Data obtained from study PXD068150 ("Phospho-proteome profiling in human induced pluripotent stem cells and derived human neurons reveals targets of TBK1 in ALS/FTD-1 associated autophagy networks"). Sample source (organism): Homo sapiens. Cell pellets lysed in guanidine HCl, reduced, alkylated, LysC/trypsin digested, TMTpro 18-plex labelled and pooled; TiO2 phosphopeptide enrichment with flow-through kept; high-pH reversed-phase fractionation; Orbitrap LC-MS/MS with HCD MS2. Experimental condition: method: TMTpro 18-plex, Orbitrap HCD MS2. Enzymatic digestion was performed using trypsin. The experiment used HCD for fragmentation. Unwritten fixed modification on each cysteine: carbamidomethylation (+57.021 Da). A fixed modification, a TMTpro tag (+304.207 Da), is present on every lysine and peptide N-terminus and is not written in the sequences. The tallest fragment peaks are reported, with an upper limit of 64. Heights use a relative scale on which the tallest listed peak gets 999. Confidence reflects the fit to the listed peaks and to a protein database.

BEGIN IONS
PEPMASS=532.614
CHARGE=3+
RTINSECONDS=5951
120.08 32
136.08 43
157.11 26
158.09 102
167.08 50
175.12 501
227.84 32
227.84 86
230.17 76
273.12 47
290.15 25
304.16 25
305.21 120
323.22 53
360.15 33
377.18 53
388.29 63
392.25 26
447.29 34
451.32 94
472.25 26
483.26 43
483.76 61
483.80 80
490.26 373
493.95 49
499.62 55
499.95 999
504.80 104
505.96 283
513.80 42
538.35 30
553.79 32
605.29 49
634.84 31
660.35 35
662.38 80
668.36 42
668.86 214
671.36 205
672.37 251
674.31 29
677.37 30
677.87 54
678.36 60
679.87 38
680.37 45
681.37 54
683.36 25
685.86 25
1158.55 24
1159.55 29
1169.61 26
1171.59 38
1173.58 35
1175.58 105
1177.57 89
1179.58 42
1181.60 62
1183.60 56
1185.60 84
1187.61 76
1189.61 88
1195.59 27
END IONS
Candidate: SKS[+79.9663]DLSDR
Posterior probability: 0.95
Other candidates: n/a
Modifications: phosphorylation on S3; Formula: C51[13C]14H113N14[15N]4O25P; Calculated mass: 1594.8213 Da; Explained intensity: 46%; Bonds covered: 6 of 7; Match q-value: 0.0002; Protein: Protein FAM110B (FAM110B, Q8TC76); Position in protein: 259-266; Species: Homo sapiens
Peak annotations: 499.95 p-H3PO4³⁺, 175.12 y1, 490.26 y4, 305.21 tag ion, 504.80 b4-H3PO4²⁺, 158.09 y1-NH3, 662.38 b7-H3PO4²⁺, 377.18 y3, 605.29 y5, 273.12 y2-NH3, 447.29 b3-H3PO4²⁺, 360.15 y3-NH3, 553.79 b4²⁺, 674.31 y6-H3PO4, 472.25 y4-H2O, 157.11 y1-H2O, 392.25 b1, 290.15 y2